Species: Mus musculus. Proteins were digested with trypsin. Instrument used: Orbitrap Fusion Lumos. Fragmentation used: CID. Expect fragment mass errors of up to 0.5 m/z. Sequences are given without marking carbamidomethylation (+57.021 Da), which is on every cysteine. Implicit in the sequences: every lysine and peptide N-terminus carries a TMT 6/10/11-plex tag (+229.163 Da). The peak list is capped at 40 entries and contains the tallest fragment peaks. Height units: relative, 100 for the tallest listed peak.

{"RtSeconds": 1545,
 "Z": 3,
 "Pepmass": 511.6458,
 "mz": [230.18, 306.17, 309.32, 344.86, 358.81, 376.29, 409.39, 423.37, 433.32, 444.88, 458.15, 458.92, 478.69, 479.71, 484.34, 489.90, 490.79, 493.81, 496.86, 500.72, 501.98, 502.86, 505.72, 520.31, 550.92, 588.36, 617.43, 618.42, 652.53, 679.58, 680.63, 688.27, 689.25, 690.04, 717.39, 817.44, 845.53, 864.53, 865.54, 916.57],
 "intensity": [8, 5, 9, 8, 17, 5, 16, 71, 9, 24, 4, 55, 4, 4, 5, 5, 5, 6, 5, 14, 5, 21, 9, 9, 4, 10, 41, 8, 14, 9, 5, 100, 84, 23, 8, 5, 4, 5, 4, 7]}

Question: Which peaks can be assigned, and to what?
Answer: y1 +K at 376.29, y2 +G at 433.32, y3 +S at 520.31, y4 +P at 617.43, y4++ at 309.32, y5 +A at 688.27, y5++ at 344.86, y6 +E at 817.44, y6++ at 409.39, b2++ +KE at 358.81, b3 +E at 845.53, b3++ at 423.37, b4 +A at 916.57, b4++ at 458.92, b6++ +PS at 550.92, p-H2O+++ at 505.72, y4 13C at 618.42

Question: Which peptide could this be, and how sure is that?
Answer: KEEAPSGK 99%